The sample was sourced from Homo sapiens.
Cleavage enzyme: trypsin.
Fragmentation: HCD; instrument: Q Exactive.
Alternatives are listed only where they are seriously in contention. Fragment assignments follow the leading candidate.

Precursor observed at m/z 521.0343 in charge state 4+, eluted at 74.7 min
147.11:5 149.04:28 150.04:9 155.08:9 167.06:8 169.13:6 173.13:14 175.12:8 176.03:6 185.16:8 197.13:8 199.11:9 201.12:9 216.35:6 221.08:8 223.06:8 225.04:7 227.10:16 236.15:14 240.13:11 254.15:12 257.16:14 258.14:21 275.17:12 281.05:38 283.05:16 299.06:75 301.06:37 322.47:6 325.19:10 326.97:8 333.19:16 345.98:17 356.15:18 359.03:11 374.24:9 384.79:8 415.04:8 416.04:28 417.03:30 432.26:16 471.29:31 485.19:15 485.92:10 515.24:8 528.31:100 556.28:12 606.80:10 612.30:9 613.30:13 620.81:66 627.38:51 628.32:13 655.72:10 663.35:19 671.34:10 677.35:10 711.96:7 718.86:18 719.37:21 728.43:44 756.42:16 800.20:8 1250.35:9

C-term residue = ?
Lysine [K].

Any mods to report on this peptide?
No, there is none to report.

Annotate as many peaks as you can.
147.11 [y1] | 275.17 [y2] | 374.24 [y3] | 471.29 [y4] | 236.15 [y4²⁺] | 528.31 [y5] | 627.38 [y6] | 728.43 [y7] | 663.35 [y12²⁺] | 258.14 [b2] | 515.24 [b5] | 628.32 [b6] | 756.42 [b7] | 556.28 [b10²⁺] | 620.81 [b11²⁺] | 677.35 [b12²⁺] | 257.16 [y2-H2O] | 240.13 [b2-H2O] | 612.30 [b11-NH3²⁺] | 718.86 [b13-H2O²⁺] | 719.37 [b13-NH3²⁺] | 155.08 [GP internal] | 169.13 [PV-CO internal] | 173.13 [TV-CO internal] | 197.13 [PV internal] | 199.11 [PE-CO internal] | 201.12 [TV internal] | 227.10 [PE internal] | 254.15 [VGP internal] | 325.19 [PVQ internal] | 356.15 [PEE internal] | 485.19 [PEEE internal]

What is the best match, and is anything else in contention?
KEAGELKPEEEITVGPVQK (near certain)

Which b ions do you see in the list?
b2, b5, b6, b7, b10, b11 and b12.

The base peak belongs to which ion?
At m/z 528.31: y5, corresponding to the last 5 residues (GPVQK), charge 1+.